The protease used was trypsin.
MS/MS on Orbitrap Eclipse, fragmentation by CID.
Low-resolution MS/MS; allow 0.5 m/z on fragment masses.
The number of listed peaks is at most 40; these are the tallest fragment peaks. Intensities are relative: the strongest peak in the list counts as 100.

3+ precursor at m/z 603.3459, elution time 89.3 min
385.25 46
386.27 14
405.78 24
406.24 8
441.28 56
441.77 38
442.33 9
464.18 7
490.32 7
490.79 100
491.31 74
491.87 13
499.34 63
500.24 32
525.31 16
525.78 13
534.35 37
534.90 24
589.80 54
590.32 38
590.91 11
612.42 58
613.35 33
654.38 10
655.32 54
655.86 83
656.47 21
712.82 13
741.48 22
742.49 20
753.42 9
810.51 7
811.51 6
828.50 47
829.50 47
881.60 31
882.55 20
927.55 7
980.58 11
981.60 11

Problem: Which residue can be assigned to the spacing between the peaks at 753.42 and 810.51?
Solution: The separation is 57.09, consistent with glycine (G) at residue mass 57.02.

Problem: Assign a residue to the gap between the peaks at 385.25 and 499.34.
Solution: The peaks are 114.09 apart, matching asparagine (N) with residue mass 114.04.

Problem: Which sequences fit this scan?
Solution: [TMTpro]-TTFVGAVSEINPLR
Confidence: 99%
Runners-up: -

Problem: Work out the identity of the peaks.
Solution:
385.25	y3
499.34	y4
612.42	y5
741.48	y6
828.50	y7
927.55	y8
464.18	y8^2
654.38	b3
753.42	b4
810.51	b5
881.60	b6
980.58	b7
490.79	b7^2
534.35	b8^2
655.86	b10^2
712.82	b11^2
981.60	y9-17
525.31	b8-18^2
405.78	y7-18^2 or b5^2
386.27	y3+i
882.55	b6+i

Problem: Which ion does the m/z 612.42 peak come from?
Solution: m/z 612.42: y5, the last 5 residues (INPLR), charge 1+.

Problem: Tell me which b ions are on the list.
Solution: b3, b4, b5, b6, b7, b8, b10 and b11.

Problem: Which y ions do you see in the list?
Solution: y3, y4, y5, y6, y7 and y8.